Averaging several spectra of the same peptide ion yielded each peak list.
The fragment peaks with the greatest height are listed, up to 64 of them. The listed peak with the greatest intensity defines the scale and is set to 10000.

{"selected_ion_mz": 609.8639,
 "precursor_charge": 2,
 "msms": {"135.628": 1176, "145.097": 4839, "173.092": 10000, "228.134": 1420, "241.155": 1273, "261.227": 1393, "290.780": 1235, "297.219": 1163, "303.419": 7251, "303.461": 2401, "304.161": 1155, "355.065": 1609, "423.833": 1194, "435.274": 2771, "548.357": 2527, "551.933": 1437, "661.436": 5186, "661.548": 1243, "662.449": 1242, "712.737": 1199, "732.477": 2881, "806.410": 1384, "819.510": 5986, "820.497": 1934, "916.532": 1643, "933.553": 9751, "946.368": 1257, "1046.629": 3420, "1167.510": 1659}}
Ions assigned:
y3 +FLR 435.274
y4 +L 548.357
y5 +L 661.436
y6 +A 732.477
y7 +S 819.510
y8 +N 933.553
y9 +L 1046.629
b2 +TA 173.092
y8-NH3 916.532
a2 145.097
internal LN 228.134
y5 isotope 662.449
Shortlist:
1) TALNSALLFLR (confidence 99%)
PTMs: none
Matched intensity: 63%
Cleavages seen: 7 of 10
Order not shown by the fragments: T1-A2, F9-R11

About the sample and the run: The sample material stems from Escherichia coli. Peptides were fragmented with HCD.